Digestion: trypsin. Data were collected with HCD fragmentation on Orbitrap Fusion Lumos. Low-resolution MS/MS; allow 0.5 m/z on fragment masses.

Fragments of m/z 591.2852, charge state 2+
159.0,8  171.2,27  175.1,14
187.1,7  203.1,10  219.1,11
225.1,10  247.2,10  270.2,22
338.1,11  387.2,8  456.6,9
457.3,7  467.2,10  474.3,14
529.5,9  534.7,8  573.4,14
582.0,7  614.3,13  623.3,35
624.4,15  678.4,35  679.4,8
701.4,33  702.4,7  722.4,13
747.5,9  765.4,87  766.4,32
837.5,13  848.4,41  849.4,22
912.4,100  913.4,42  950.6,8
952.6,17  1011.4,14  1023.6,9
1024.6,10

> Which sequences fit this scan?
1) GLVFSGM[Oxidation]SPDR (confidence 99%)

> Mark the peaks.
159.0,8[none]  171.2,27[b2]  175.1,14[y1]
187.1,7[none]  203.1,10[none]  219.1,11[none]
225.1,10[none]  247.2,10[none]  270.2,22[b3]
338.1,11[none]  387.2,8[y3]  456.6,9[none]
457.3,7[y4-NH3]  467.2,10[none]  474.3,14[y4]
529.5,9[none]  534.7,8[none]  573.4,14[none]
582.0,7[none]  614.3,13[none]  623.3,35[none]
624.4,15[none]  678.4,35[y6]  679.4,8[y6 M+1]
701.4,33[none]  702.4,7[none]  722.4,13[none]
747.5,9[none]  765.4,87[y7]  766.4,32[y7 M+1]
837.5,13[none]  848.4,41[none]  849.4,22[none]
912.4,100[y8]  913.4,42[y8 M+1]  950.6,8[none]
952.6,17[none]  1011.4,14[y9]  1023.6,9[none]
1024.6,10[none]

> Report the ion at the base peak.
It is y8 at m/z 912.4: the last 8 residues (FSGMSPDR), charge 1+.